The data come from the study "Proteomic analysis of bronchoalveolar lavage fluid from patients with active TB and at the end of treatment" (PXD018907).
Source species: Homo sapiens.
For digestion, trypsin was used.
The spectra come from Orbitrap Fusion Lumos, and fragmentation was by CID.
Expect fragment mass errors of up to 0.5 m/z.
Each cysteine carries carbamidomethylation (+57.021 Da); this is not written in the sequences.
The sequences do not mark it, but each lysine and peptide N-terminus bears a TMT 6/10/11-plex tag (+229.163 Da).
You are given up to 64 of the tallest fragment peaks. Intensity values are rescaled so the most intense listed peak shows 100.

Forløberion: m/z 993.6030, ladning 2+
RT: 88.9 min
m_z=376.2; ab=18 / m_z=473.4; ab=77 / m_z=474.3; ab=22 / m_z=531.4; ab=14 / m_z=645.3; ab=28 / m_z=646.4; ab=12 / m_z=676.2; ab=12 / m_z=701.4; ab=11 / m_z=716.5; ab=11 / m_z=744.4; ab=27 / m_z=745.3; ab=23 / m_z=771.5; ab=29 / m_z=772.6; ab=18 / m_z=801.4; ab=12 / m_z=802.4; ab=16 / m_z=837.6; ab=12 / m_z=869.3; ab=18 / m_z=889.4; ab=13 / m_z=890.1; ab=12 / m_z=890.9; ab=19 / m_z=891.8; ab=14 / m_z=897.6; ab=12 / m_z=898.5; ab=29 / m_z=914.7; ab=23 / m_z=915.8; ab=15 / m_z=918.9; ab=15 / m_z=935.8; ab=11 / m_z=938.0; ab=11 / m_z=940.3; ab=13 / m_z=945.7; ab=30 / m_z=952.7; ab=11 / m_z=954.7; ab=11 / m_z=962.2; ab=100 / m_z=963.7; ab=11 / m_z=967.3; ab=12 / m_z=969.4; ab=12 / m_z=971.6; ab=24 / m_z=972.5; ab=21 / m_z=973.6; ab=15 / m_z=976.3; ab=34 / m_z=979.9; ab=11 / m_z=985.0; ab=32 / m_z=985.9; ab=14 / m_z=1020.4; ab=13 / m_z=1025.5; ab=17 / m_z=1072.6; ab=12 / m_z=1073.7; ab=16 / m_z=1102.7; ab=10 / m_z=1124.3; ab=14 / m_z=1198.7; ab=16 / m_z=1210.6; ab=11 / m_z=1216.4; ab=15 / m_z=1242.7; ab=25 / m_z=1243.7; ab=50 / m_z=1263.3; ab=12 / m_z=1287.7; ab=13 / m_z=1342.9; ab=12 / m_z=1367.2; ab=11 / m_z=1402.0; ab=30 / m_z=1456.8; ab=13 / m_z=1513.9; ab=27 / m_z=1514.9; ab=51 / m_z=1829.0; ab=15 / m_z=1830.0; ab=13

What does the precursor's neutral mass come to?
With 1.00728 as the proton mass, (m/z − 1.00728) × 2 = 1985.191 Da.

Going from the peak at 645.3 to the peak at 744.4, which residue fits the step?
Gap of 99.1 observed, consistent with residue mass 99.1 for valine (V).

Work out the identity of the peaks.
473.4: y2+, 771.5: y5+, 645.3: b4+, 1513.9: b13+, 744.4: b5+, 1242.7: y10+, 971.6: y7+, 914.7: b7+, 474.3: y2+ iso1, 772.6: y5+ iso1, 376.2: y1+, 1198.7: b10-NH3+, 915.8: b7+ iso1, 531.4: b3+, 646.4: b4+ iso1, 1072.6: y8+, 801.4: b6+, 716.5: a5+, 1102.7: b9+

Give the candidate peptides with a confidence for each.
{"STINVGLTSIANLPK": "very high"}

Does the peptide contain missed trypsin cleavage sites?
No site was missed.

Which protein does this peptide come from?
Acidic leucine-rich nuclear phosphoprotein 32 family member A (ANP32A, P39687), residues 48 to 62.

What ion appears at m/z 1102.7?
Peak m/z 1102.7 -> b9+: the first 9 residues (STINVGLTS), charge 1+.